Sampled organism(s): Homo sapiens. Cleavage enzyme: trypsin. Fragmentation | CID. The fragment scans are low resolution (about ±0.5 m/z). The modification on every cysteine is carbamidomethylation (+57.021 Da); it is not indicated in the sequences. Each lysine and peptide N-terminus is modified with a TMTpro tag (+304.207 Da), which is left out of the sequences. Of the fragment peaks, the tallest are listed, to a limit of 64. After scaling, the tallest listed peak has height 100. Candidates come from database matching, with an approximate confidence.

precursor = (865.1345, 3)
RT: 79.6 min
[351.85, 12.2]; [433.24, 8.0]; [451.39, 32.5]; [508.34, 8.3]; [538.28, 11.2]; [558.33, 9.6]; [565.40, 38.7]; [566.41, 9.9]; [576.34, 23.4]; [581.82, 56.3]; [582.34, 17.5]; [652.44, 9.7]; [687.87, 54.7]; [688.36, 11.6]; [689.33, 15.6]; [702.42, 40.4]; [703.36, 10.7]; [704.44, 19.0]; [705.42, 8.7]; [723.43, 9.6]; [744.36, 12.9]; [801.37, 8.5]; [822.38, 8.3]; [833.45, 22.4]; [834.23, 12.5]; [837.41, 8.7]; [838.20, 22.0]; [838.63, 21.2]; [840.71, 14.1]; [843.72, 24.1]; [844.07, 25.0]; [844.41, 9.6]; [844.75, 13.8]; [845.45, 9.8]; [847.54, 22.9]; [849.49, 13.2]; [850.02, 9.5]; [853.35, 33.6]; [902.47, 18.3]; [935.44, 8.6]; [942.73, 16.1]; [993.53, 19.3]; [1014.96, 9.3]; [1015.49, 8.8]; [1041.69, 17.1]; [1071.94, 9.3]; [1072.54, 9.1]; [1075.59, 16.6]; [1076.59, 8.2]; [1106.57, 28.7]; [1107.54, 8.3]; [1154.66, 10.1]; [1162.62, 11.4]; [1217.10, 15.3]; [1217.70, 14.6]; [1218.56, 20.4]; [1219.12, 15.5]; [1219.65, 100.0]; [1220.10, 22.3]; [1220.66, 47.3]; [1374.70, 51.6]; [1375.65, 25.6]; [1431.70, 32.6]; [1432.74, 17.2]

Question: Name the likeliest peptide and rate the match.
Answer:
  ASIQECILPDSPLYHNK [secure, 99%]

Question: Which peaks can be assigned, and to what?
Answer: y1 (451.39), y2 (565.40), y3 (702.42), y3++ (351.85), y6 (1075.59), y6++ (538.28), y7 (1162.62), y7++ (581.82), y9 (1374.70), y9++ (687.87), y10++ (744.36), b3 (576.34), b4 (704.44), b5 (833.45), b6 (993.53), b7 (1106.57), b8 (1219.65), b10 (1431.70), b15++ (1014.96), b16++ (1071.94), b3-H2O (558.33), y2 13C (566.41), y3 13C (703.36), b4 13C (705.42), y6 13C (1076.59), b7 13C (1107.54), y9 13C (1375.65), b10 13C (1432.74)

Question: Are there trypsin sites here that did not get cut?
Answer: Count: 0.

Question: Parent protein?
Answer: Sphingomyelin phosphodiesterase 4 (SMPD4, Q9NXE4), residues 159 to 175.